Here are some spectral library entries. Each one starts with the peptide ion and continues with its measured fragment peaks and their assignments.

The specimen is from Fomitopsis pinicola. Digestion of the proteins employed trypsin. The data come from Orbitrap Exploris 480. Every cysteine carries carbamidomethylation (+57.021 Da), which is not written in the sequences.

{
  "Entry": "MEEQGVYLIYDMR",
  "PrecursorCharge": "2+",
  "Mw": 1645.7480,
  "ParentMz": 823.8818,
  "ions": [[129.103, 5], [136.077, 3, "imm. Y"], [140.989, 4], [157.134, 3], [226.551, 100], [233.096, 8, "a2"], [261.091, 11, "b2"], [306.158, 20, "y2"], [368.193, 4], [390.132, 5, "b3"], [697.332, 8, "y5"], [810.426, 7, "y6"], [973.479, 22, "y7"], [1129.570, 17, "y9"], [1139.877, 4], [1242.586, 6], [1257.650, 5]]
}
Confidence in the match: confident, 99%

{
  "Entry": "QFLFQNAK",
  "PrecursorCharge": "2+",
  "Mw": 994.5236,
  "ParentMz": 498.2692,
  "ions": [[120.081, 100, "imm. F"], [129.066, 11], [129.102, 43, "y1-H2O"], [130.066, 7], [130.086, 18, "y1-NH3"], [136.076, 11], [143.118, 7], [147.077, 10], [147.113, 38, "y1"], [159.092, 9], [170.060, 13], [171.113, 6], [175.118, 10], [186.092, 7], [187.144, 8], [218.151, 21, "y2"], [226.542, 69], [226.573, 13], [230.129, 43], [231.112, 59], [231.135, 6], [233.166, 19], [243.109, 8, "internal QN"], [248.140, 37, "a2"], [249.139, 5], [258.124, 28, "b2-H2O"], [259.107, 7, "b2-NH3"], [266.122, 9], [276.135, 22, "b2"], [291.167, 14], [315.168, 10, "y3-NH3"], [317.179, 6], [323.671, 6], [332.193, 35, "y3"], [371.208, 15, "b3-H2O"], [372.193, 11, "b3-NH3"], [389.222, 7, "b3"], [390.174, 9], [390.236, 9], [442.241, 17, "y4-H2O"], [443.227, 35, "y4-NH3"], [460.253, 33, "y4"], [461.217, 9, "internal FQNA"], [480.524, 6], [481.253, 6], [489.262, 37, "precursor-H2O^2"], [490.275, 8], [505.262, 7], [518.273, 7, "b4-H2O"], [535.305, 6], [572.284, 8], [574.301, 10], [590.291, 8, "y5-NH3"], [607.320, 84, "y5"], [646.335, 18, "b5-H2O"], [647.329, 6, "b5-NH3"], [652.335, 16], [720.404, 50, "y6"], [760.383, 18, "b6-H2O"], [805.407, 6], [807.414, 8], [808.409, 9], [822.440, 7], [867.483, 6, "y7"]]
}
Confidence in the match: confident, 99%

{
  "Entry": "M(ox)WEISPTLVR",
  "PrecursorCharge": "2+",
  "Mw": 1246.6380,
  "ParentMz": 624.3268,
  "ions": [[120.081, 85], [127.086, 14], [129.103, 32], [130.066, 17], [130.086, 19], [136.076, 70], [143.118, 23], [147.112, 19], [159.093, 20, "imm. W"], [171.076, 12], [171.113, 20], [175.119, 22, "y1"], [185.093, 17], [213.087, 16], [214.119, 16], [219.112, 12], [226.535, 100], [226.566, 93], [235.120, 15], [240.136, 14], [256.501, 11], [306.129, 22, "a2"], [334.119, 17, "b2"], [370.093, 12], [371.479, 13], [387.837, 12], [420.827, 11], [463.166, 12, "b3"], [468.698, 12], [494.307, 14], [516.292, 20], [585.365, 15, "y5"], [615.367, 13], [655.674, 12], [672.407, 29, "y6"], [715.448, 12], [785.492, 26, "y7"], [800.447, 14], [914.542, 32, "y8"]]
}
Confidence in the match: confident, 99%